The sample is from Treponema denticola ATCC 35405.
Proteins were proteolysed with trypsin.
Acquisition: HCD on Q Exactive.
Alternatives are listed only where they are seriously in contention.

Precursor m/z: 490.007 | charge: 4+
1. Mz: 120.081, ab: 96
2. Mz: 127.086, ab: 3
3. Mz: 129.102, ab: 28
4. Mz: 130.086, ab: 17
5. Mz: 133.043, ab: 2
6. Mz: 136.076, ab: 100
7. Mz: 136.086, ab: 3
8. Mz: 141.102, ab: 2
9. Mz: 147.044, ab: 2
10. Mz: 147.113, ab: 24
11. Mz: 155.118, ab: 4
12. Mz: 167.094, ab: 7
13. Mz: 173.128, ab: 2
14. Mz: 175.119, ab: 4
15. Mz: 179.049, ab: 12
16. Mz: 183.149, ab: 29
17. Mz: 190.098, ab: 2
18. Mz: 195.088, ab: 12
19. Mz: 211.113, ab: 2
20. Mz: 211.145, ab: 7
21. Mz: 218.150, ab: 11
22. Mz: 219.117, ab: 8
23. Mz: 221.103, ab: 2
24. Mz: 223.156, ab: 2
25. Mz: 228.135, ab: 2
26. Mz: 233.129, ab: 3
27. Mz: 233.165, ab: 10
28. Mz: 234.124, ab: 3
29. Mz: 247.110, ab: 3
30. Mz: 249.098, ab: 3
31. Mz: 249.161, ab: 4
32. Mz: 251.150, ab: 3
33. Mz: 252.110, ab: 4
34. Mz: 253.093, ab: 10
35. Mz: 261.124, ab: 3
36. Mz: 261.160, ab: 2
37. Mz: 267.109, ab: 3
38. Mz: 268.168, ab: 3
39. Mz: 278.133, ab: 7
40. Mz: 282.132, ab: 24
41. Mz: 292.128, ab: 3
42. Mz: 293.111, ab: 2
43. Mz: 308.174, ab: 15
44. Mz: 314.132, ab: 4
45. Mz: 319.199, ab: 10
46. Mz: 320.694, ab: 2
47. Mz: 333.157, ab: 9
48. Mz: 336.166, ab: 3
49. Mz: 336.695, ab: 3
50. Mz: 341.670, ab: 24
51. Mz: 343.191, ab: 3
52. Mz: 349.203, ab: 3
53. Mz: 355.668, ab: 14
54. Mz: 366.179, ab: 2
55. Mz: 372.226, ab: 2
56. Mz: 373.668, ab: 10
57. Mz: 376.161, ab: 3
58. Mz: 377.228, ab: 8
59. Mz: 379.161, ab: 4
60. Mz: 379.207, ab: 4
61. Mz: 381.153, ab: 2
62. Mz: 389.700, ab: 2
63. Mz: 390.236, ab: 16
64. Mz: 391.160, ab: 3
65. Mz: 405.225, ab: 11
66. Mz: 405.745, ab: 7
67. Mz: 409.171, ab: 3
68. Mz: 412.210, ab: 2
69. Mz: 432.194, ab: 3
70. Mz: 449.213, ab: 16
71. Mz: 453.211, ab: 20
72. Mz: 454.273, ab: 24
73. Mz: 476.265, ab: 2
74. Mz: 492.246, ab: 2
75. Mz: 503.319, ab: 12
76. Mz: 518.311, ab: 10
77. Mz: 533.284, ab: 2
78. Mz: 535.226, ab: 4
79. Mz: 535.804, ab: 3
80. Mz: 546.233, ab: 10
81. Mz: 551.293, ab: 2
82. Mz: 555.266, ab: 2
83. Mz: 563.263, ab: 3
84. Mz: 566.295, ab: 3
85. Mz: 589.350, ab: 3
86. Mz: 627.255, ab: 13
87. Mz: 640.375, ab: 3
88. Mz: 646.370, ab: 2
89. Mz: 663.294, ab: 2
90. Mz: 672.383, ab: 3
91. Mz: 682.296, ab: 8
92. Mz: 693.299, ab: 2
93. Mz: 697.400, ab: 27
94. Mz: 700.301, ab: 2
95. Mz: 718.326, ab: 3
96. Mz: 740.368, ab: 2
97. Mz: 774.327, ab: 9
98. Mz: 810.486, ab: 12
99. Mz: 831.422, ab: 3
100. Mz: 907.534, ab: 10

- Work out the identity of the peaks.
  y1 at 147.113; y2 at 218.150; y3 at 319.199; y4 at 390.236; y5 at 503.319; y6 at 640.375; y6++ at 320.694; y7 at 697.400; y7++ at 349.203; y8 at 810.486; y8++ at 405.745; y9 at 907.534; y9++ at 454.273; y10++ at 535.804; b2 at 247.110; b5 at 627.255; b5++ at 314.132; b6 at 774.327; y1-H2O at 129.102; y1-NH3 at 130.086; y4-H2O at 372.226; b4-CH4SO at 449.213; a2 at 219.117; int(GH-CO) at 167.094; int(PL-CO) at 183.149; int(GH) at 195.088; int(PL) at 211.145; int(HI-CO) at 223.156; int(YP-CO) at 233.129; int(FL-CO) at 233.165; int(EH-H2O) at 249.098; int(HI) at 251.150; int(HN) at 252.110; int(YP) at 261.124; int(FL) at 261.160; int(EH) at 267.109; int(PLG) at 268.168; int(LGH) at 308.174; int(VEH) at 366.179; int(GHIA) at 379.207; int(EHN) at 381.153; int(PLGH) at 405.225; int(PLGHI) at 518.311; int(PLGHIA) at 589.350; imm F at 120.081; imm Y at 136.076

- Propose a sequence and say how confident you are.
  M(+15.99)VEHNFLYPLGHIATAK
Match confidence: 99%

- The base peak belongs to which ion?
  You are looking at imm Y at m/z 136.076, which corresponds to the immonium ion of tyrosine.

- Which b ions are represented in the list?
  b2, b5 and b6.